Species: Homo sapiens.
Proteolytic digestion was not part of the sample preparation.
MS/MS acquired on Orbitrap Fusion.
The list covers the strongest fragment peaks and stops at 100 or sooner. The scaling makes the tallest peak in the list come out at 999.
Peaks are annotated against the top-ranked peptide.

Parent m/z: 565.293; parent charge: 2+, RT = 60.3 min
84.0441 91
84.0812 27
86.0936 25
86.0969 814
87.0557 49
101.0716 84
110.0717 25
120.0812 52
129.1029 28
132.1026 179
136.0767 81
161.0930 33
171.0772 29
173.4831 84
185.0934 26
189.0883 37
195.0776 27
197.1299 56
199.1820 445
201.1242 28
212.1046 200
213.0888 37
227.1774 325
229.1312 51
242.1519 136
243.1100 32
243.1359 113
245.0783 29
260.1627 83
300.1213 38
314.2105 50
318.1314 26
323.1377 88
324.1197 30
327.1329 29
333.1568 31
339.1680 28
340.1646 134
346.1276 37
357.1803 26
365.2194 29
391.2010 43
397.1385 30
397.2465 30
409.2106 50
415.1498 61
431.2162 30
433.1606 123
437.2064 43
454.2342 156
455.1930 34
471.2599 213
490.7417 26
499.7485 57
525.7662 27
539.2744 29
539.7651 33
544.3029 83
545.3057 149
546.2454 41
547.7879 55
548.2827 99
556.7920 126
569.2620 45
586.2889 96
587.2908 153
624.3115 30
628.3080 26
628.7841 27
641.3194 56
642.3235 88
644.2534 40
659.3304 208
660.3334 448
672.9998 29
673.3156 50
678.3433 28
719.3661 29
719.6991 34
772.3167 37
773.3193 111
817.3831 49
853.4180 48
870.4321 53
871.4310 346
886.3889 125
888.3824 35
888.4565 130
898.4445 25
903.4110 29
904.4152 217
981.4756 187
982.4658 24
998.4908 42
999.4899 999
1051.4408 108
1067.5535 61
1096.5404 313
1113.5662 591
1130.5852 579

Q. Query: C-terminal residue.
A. That is leucine or isoleucine (L/I).

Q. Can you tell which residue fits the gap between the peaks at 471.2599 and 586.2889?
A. Between the peaks lies a gap of 115.0290, matching aspartate (D), for which the residue mass is 115.0269.

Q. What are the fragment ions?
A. 86.0969 imm(L/I), 199.1820 a2, 227.1774 b2, 471.2599 y4, 659.3304 b6, 132.1026 y1, 454.2342 y4-NH3, 242.1519 y2-H2O, 340.1646 internal-PNQ, 886.3889 y8-NH3, 433.1606 internal-STED, 243.1359 y2-NH3, 586.2889 y5, 84.0441 imm(E-H2O), 101.0716 imm(Q), 544.3029 b5, 260.1627 y2, 641.3194 b6-H2O, 870.4321 b8, 314.2105 b3, 87.0557 imm(N), 569.2620 y5-NH3, 998.4908 b9, 300.1213 internal-STE-H2O, 346.1276 internal-TED, 455.1930 internal-DPNQ, 431.2162 internal-LSTE, 397.2465 b4-H2O, 903.4110 y8, 327.1329 internal-DPN, 357.1803 y3-NH3, 318.1314 internal-STE

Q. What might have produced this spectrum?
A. ILSTEDPNQL (0.99)

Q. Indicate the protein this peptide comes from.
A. Nuclear factor erythroid 2-related factor 2 (NFE2L2, Q16236), residues 257 to 266.

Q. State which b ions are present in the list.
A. b2, b3, b5, b6, b8 and b9.